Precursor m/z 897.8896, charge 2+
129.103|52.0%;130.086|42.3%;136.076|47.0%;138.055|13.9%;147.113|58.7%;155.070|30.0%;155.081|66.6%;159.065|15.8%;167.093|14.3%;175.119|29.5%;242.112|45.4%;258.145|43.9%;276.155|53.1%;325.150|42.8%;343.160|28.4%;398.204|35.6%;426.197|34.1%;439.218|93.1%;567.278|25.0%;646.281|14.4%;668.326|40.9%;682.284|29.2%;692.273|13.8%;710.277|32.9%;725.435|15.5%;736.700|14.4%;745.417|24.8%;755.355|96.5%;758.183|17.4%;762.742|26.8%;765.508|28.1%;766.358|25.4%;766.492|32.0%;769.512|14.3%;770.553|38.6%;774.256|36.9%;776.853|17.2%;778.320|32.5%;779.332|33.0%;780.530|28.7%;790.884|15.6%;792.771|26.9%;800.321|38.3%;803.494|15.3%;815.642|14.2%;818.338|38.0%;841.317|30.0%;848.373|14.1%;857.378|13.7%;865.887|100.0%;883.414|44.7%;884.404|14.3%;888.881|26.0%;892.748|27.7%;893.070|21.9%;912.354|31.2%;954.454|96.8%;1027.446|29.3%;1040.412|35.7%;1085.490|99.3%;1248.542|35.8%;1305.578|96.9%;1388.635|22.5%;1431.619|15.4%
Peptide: PGSTM(ox)GYMAQSTQYEK
Posterior probability: 0.99
Protein: A-kinase anchor protein 4 (AKAP4, Q5JQC9)
Organism: Homo sapiens
Order not shown by the fragments: P1-G2
Peak identities:
  147.11 y1
  276.16 y2
  439.22 y3
  567.28 y4
  668.33 y5
  755.36 y6
  883.41 y7
  954.45 y8
  1085.49 y9
  1248.54 y10
  1305.58 y11
  155.08 b2
  242.11 b3
  343.16 b4
  710.28 b7
  841.32 b8
  912.35 b9
  1040.41 b10
  129.10 y1-H2O
  130.09 y1-NH3
  258.15 y2-H2O
  325.15 b4-H2O
  426.20 b5-CH4SO
  646.28 b7-CH4SO
  692.27 b7-H2O
  682.28 a7
  865.89 p-CH4SO^2
  888.88 p-H2O^2
  136.08 Imm-Y

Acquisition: Species: Homo sapiens. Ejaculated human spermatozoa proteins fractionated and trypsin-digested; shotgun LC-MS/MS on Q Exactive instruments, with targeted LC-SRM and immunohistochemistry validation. The sample: material: ejaculated spermatozoa. The fragmentation method was HCD.